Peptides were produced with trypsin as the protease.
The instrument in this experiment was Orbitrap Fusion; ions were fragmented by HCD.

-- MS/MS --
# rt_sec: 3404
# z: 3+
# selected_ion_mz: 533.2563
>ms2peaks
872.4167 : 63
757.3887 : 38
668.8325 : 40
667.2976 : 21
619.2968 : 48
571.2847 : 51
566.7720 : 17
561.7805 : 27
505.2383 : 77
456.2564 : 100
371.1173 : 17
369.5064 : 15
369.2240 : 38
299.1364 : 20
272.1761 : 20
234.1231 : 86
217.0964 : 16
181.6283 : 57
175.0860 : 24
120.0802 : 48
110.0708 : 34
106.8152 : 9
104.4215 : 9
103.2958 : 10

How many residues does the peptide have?
14 residues long.

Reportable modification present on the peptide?
No.

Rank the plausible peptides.
NFVDIHDSVDSPPR (99%)

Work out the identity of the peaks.
ion	m/z
imm(H)	110.0708
imm(F)	120.0802
a2	234.1231
y2	272.1761
y3	369.2240
y4	456.2564
y9²⁺	505.2383
y10²⁺	561.7805
y5	571.2847
y11²⁺	619.2968
y12²⁺	668.8325
y7	757.3887
y8	872.4167

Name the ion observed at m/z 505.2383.
Identity of m/z 505.2383: y9²⁺ - the last 9 residues (HDSVDSPPR), charge 2+.